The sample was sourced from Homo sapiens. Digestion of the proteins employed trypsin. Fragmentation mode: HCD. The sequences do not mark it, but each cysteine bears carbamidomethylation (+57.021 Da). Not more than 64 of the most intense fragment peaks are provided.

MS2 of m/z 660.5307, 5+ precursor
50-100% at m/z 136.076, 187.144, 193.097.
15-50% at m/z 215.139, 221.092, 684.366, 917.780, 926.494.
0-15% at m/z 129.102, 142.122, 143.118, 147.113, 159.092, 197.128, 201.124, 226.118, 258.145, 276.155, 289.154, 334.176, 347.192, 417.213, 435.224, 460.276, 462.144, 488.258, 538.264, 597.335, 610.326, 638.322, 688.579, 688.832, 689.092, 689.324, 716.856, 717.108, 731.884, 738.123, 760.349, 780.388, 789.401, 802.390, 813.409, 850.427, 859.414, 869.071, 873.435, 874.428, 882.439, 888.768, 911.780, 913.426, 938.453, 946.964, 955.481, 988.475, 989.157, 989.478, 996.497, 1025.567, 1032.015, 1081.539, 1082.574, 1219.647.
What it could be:
1) GYLTLSDSGDKVAVEWDKDHGVLESHLAEK, probability 99%
Elemental formula: C145H224N38O50 | Theoretical neutral mass: 3297.6154 Da | Share of listed intensity explained: 83% | Bonds covered: 24 of 29 | Protein's organism: Homo sapiens | Order not fixed by the main ion series: G1-Y2, S8-K11, K18-D19
Annotated peaks: {"y1-H2O": 129.102, "imm. Y": 136.076, "y1": 147.113, "imm. W": 159.092, "int. LT-CO": 187.144, "a2": 193.097, "int. LT-H2O": 197.128, "int. LS": 201.124, "int. LT": 215.139, "b2": 221.092, "y2-H2O": 258.145, "y2": 276.155, "b3": 334.176, "y3": 347.192, "b4-H2O": 417.213, "b4": 435.224, "y4": 460.276, "y13+++": 488.258, "y5": 597.335, "y11++": 610.326, "y6": 684.366, "y13++": 731.884, "y14-H2O++": 780.388, "y14++": 789.401, "y7": 813.409, "y23+++": 850.427, "y15-H2O++": 873.435, "y15++": 882.439, "y24+++": 888.768, "y25+++": 917.780, "y8": 926.494, "y16-NH3++": 938.453, "y16++": 946.964, "y26+++": 955.481, "y27+++": 989.157, "y17++": 996.497, "y9": 1025.567, "y18++": 1032.015, "y19++": 1081.539, "y10": 1082.574, "y11": 1219.647}